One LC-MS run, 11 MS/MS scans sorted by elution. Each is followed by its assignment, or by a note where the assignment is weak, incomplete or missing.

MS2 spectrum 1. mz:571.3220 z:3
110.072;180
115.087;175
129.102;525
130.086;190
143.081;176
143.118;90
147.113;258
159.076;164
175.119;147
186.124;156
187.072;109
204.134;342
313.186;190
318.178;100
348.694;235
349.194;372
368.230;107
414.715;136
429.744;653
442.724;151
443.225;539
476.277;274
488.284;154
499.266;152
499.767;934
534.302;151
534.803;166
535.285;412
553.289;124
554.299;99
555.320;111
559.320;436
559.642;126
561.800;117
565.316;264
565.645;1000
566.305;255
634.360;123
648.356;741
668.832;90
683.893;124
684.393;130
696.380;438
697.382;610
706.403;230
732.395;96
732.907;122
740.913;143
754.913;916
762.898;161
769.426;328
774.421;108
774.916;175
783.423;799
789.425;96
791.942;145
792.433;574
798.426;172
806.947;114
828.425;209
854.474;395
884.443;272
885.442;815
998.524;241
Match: VADRLIGEGRVEVNGK
Confidence in the match: firm
Chemical formula: C72H126N24O24
Ion assignments:
  129.102 y1-H2O+
  130.086 y1-NH3+
  143.118 a2+
  147.113 y1+
  186.124 y2-H2O+
  204.134 y2+
  318.178 y3+
  429.744 y8++
  476.277 y13+++
  534.302 b10++
  534.803 b10++ iso1
  555.320 b5+
  565.316 precursor-H2O+++
  565.645 precursor-NH3+++
  648.356 b12++
  754.913 b14++
  774.421 b15-H2O++
  774.916 b15-NH3++
  783.423 b15++
  798.426 y15-NH3++
  806.947 y15++
  854.474 b8+
Probably mixed in: AALGMHAELAR, 2+, precursor 570.30. Ions: b2+ 143.081, y1+ 175.119, b4+ 313.186, y4+ 488.284, y5+ 559.320, y6+ 696.380, y8+ 884.443

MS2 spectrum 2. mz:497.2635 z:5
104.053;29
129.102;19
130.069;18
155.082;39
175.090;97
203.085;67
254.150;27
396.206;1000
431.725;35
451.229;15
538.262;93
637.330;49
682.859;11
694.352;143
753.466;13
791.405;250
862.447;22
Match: LTPTEKDKDGYLGVIPHGSTEPK
Confidence in the match: tentative
Ion assignments:
  129.102 y1-H2O+
Probably mixed in: MAPGVSFER, 2+, precursor 497.25. Ions: b2+ 203.085, y3+ 451.229, y4+ 538.262, y5+ 637.330, y6+ 694.352, y7+ 791.405, y8+ 862.447

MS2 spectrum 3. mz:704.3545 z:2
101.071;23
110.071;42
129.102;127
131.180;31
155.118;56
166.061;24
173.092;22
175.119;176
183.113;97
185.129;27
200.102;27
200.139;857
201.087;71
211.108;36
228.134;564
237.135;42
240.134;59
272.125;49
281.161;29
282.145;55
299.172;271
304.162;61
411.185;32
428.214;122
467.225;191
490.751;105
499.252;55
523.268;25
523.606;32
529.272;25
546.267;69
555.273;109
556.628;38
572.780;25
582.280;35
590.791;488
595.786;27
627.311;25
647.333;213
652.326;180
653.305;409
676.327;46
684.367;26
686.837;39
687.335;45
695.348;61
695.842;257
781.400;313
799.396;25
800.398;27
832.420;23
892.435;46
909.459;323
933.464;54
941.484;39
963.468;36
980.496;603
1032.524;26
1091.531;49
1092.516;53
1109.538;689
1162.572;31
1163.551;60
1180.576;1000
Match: NLAEAQKWYER
Confidence in the match: firm
Chemical formula: C63H94N18O19
Ion assignments:
  101.071 Imm-Q
  173.092 AE-CO internal
  175.119 y1+
  185.129 LA internal
  200.102 AQ internal
  200.139 a2+
  201.087 AE internal
  211.108 b2-NH3+
  228.134 b2+
  272.125 AEA internal
  281.161 b3-H2O+
  282.145 b3-NH3+
  299.172 b3+
  304.162 y2+
  411.185 b4-NH3+
  428.214 b4+
  467.225 y3+
  490.751 y7++
  499.252 b5+
  546.267 y8-H2O++
  555.273 y8++
  582.280 y9-NH3++
  590.791 y9++
  627.311 b6+
  647.333 y10++
  653.305 y4+
  695.348 precursor-H2O++
  695.842 precursor-NH3++
  781.400 y5+
  892.435 y6-NH3+
  909.459 y6+
  941.484 b8+
  963.468 y7-NH3+
  980.496 y7+
  1091.531 y8-H2O+
  1092.516 y8-NH3+
  1109.538 y8+
  1162.572 y9-H2O+
  1163.551 y9-NH3+
  1180.576 y9+

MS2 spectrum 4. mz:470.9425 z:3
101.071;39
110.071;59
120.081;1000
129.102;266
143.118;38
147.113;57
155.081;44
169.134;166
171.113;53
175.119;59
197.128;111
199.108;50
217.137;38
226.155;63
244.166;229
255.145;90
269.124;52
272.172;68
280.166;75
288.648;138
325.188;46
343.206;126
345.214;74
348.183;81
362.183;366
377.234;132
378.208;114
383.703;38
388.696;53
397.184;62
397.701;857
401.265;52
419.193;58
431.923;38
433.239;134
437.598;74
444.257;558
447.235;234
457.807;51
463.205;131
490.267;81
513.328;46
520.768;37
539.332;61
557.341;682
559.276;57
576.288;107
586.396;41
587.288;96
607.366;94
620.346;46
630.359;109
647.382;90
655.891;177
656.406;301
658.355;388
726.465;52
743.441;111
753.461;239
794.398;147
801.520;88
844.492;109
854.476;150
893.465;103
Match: VKDFPAPVLTAPR
Confidence in the match: firm
Chemical formula: C66H107N17O17
Ion assignments:
  120.081 Imm-F
  169.134 PV-CO internal
  175.119 y1+
  197.128 PV internal
  255.145 y2-NH3+
  272.172 y2+
  325.188 b3-H2O+
  343.206 y3+
  377.234 y7++
  378.208 b7++
  444.257 y4+
  490.267 b4+
  539.332 y5-H2O+
  557.341 y5+
  630.359 a6+
  656.406 y6+
  658.355 b6+
  753.461 y7+
  854.476 b8+
Probably mixed in: HTSHLFAVFPGNQISKLKTPK, 5+, precursor 470.87. Ions: y1+ 147.113, y2+ 244.166, y3+ 345.214, b4+ 463.205, b5+ 576.288, y5+ 586.396, b7+ 794.398, y7+ 801.520, b8+ 893.465

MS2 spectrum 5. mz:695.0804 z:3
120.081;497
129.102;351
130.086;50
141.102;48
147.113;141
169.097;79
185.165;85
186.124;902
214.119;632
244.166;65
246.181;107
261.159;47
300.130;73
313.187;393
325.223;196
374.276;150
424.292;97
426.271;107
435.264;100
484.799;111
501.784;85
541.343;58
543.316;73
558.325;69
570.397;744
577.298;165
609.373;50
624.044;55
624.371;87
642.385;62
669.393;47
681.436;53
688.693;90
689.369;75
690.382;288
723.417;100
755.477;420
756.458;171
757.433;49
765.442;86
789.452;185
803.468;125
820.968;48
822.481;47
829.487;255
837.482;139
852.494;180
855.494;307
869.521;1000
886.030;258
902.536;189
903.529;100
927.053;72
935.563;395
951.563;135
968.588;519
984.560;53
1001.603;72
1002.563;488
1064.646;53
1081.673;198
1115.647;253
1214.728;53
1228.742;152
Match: NVVIKDSVFLVNGQPVKVK
Confidence in the match: firm
Chemical formula: C96H163N25O26
Ion assignments:
  120.081 Imm-F
  129.102 y1-H2O+
  130.086 y1-NH3+
  147.113 y1+
  186.124 a2+
  214.119 b2+
  246.181 y2+
  261.159 FL internal
  300.130 NGQ internal
  313.187 b3+
  325.223 PVK internal
  374.276 y3+
  424.292 PVKV internal
  426.271 b4+
  435.264 y8++
  484.799 y9++
  501.784 b9++
  541.343 y10++
  558.325 b10++
  570.397 y5+
  624.044 y17+++
  669.393 b6+
  681.436 y6-NH3+
  755.477 y7+
  765.442 y14++
  820.968 y15-NH3++
  829.487 y15++
  837.482 b8-H2O+
  852.494 y8-NH3+
  855.494 b8+
  869.521 y8+
  886.030 y16++
  927.053 y17-NH3++
  935.563 y17++
  951.563 y9-NH3+
  968.588 y9+
  984.560 b9-H2O+
  1002.563 b9+
  1064.646 y10-NH3+
  1081.673 y10+
  1115.647 b10+
  1228.742 y11+

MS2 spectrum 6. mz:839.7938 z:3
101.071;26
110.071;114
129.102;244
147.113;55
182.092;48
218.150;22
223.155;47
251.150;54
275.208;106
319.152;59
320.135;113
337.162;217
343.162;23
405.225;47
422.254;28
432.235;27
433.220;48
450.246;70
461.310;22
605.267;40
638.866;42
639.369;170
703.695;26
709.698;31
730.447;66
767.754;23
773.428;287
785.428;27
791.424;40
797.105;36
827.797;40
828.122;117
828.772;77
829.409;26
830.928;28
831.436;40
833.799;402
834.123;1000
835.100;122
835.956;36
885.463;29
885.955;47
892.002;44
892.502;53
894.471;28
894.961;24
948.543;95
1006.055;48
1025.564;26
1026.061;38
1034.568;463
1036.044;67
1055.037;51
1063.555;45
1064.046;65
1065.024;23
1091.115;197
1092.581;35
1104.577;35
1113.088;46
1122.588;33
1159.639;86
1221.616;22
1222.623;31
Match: QAHIGDIITCHIRESIPTASVKK
Confidence in the match: good
Chemical formula: C109H185N33O33S
Ion assignments:
  101.071 a1+
  110.071 Imm-H
  129.102 y1-H2O+
  147.113 y1+
  182.092 b2-H2O+
  223.155 HI-CO internal
  251.150 HI internal
  275.208 y2+
  319.152 b3-H2O+
  320.135 b3-NH3+
  337.162 b3+
  422.254 a4+
  432.235 b4-H2O+
  433.220 b4-NH3+
  450.246 b4+
  461.310 y4+
  605.267 b6-NH3+
  730.447 y7+
  773.428 y21+++
  797.105 y22+++
  829.409 b15-NH3++
  831.436 b8-NH3+
  833.799 precursor-H2O+++
  834.123 precursor-NH3+++
  885.463 b16-H2O++
  885.955 b16-NH3++
  892.002 y16++
  892.502 y16++ iso1
  894.471 b16++
  948.543 y17++
  1006.055 y18++
  1025.564 y19-H2O++
  1026.061 y19-NH3++
  1034.568 y19++
  1063.555 b20-H2O++
  1064.046 b20-NH3++
  1091.115 y20++
  1113.088 b21-H2O++
  1159.639 y21++

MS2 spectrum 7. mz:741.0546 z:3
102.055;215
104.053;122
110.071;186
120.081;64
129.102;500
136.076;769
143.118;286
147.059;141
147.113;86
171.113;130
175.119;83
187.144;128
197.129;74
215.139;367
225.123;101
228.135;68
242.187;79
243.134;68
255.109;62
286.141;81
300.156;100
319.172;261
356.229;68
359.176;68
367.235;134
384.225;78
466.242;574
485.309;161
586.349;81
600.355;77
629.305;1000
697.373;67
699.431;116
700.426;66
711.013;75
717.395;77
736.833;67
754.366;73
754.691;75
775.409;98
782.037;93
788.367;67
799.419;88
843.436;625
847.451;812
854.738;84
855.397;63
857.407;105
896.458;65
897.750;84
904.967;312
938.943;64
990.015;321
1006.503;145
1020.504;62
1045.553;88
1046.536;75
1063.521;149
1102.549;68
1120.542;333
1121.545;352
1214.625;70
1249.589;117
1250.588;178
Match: ELGIDPYGARFDVTTTPAGLK
Confidence in the match: good
Chemical formula: C100H157N25O32
Ion assignments:
  102.055 a1+
  120.081 Imm-F
  129.102 y1-H2O+
  136.076 Imm-Y
  147.113 y1+
  215.139 a2+
  225.123 b2-H2O+
  242.187 y2-H2O+
  243.134 b2+
  286.141 GID internal
  300.156 b3+
  485.309 y5+
  586.349 y6+
  717.395 y14++
  847.451 y16++
  896.458 y17-NH3++
  904.967 y17++
  990.015 y19++

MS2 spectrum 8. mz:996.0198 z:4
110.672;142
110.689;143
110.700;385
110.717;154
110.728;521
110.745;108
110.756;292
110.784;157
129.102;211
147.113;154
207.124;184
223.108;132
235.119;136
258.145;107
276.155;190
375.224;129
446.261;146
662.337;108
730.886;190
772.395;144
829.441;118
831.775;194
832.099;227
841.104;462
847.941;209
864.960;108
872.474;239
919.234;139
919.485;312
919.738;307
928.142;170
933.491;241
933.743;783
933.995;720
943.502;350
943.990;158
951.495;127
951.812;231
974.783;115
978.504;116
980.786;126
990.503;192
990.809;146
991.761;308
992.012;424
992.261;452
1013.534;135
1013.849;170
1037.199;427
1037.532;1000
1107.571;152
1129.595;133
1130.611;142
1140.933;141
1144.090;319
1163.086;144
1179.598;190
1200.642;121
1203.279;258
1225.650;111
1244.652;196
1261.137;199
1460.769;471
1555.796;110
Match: SYGPGVKEEQVRNVIASAVSSQPHPYASVAPISEAVEK
Confidence in the match: good
Chemical formula: C175H278N48O58
Ion assignments:
  129.102 y1-H2O+
  147.113 y1+
  223.108 a2+
  258.145 y2-H2O+
  276.155 y2+
  375.224 y3+
  446.261 y4+
  662.337 y6+
  730.886 y14++
  772.395 b14++
  841.104 b24+++
  847.941 y16++
  872.474 y8+
  919.234 y35++++
  919.485 y35++++ iso1
  919.738 y35++++ iso2
  933.491 y36++++
  933.743 y36++++ iso1
  933.995 y36++++ iso2
  943.502 y9+
  951.495 b27+++
  990.503 y19-NH3++
  991.761 precursor-NH3++++
  992.012 precursor-NH3++++ iso1
  992.261 precursor-NH3++++ iso2
  1013.534 b29+++
  1037.199 b30+++
  1037.532 b30+++ iso1
  1129.595 y11+
  1140.933 y32+++
  1144.090 b22++
  1163.086 y23++
  1200.642 y12+
  1261.137 b24++
  1460.769 y14+

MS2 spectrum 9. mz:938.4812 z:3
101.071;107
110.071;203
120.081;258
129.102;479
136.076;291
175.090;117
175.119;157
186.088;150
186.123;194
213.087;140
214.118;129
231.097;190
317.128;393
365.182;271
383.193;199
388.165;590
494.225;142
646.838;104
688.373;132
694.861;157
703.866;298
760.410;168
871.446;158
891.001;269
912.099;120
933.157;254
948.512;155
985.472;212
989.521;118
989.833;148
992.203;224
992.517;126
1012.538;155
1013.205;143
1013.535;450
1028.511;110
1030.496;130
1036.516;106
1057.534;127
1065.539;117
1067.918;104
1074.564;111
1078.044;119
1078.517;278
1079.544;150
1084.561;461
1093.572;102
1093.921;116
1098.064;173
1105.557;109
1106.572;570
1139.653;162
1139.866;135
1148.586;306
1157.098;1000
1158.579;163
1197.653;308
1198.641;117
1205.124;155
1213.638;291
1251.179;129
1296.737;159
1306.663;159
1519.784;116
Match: AMNAITGMQDYLFTVNSIRIRNER
Confidence in the match: good
Chemical formula: C120H197N37O37S2
Ion assignments:
  101.071 Imm-Q
  120.081 Imm-F
  136.076 Imm-Y
  175.090 a2+
  175.119 y1+
  317.128 b3+
  388.165 b4+
  891.001 y14++
  948.512 y15++
  1012.538 y16++
  1098.064 y18-NH3++
  1106.572 y18++
  1139.653 y9-H2O+
  1148.586 y19-NH3++
  1157.098 y19++
  1205.124 y20-NH3++
  1213.638 y20++

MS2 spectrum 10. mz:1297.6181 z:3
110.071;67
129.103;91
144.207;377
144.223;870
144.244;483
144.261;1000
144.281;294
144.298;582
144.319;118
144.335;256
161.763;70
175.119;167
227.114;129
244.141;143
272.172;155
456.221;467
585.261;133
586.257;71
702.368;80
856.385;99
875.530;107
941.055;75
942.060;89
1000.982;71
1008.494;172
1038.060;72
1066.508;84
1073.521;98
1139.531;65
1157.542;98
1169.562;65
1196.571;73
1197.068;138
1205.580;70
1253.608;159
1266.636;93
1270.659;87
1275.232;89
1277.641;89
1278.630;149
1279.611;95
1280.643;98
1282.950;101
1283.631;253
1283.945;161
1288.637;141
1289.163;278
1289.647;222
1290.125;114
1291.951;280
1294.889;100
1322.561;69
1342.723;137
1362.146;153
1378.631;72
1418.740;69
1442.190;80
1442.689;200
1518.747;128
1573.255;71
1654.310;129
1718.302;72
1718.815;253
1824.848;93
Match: SRPDEAAEALETLTMMPRPSELEAQEGFGPSSMVAR
Confidence in the match: tentative
Ion assignments:
  175.119 y1+
  227.114 b2-NH3+
  244.141 b2+
  456.221 b4+
  585.261 b5+
  856.385 b8+
  1008.494 y10+
  1169.562 b11+
  1291.951 precursor-NH3+++
  1442.190 b26++
  1442.689 b26++ iso1
  1718.302 y32++
  1718.815 y32++ iso1

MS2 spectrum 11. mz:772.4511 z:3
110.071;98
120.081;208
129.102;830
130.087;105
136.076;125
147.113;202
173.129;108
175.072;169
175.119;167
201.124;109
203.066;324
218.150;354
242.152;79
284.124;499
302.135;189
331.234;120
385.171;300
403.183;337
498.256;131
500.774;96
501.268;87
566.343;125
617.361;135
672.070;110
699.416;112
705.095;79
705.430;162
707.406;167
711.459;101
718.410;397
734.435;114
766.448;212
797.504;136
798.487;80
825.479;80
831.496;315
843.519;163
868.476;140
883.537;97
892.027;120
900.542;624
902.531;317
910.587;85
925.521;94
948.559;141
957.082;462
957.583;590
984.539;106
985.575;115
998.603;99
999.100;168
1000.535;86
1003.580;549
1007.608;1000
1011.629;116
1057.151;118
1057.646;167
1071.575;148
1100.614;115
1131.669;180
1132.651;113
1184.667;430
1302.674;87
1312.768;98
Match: DSVTLNTLRALKTALTNTAIAK
Confidence in the match: firm
Chemical formula: C100H179N29O33
Ion assignments:
  129.102 y1-H2O+
  130.087 y1-NH3+
  147.113 y1+
  175.072 a2+
  201.124 y2-NH3+
  203.066 b2+
  218.150 y2+
  284.124 b3-H2O+
  302.135 b3+
  331.234 y3+
  385.171 b4-H2O+
  403.183 b4+
  498.256 b5-H2O+
  500.774 b9++
  566.343 y11++
  617.361 y6+
  672.070 y19+++
  705.095 y20+++
  705.430 y20+++ iso1
  707.406 b13++
  718.410 y7+
  766.448 precursor-H2O+++
  831.496 y8+
  843.519 y16++
  892.027 y17-NH3++
  900.542 y17++
  902.531 y9+
  948.559 y18-NH3++
  957.082 y18++
  957.583 y18++ iso1
  984.539 b19-NH3++
  985.575 y10-H2O+
  998.603 y19-H2O++
  999.100 y19-NH3++
  1000.535 b9+
  1003.580 y10+
  1007.608 y19++
  1057.151 y20++
  1057.646 y20++ iso1
  1071.575 b10+
  1131.669 y11+
  1184.667 b11+
  1312.768 b12+

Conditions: Biological source: Akkermansia muciniphila ATCC BAA-835. Sample conditions: strain: MucT (ATCC BAA-835); material: cells; medium: basal medium; treatment: vehicle control; time: 21 h. The proteins were cleaved with trypsin. Instrument: Orbitrap Exploris 480 (fragmentation by HCD).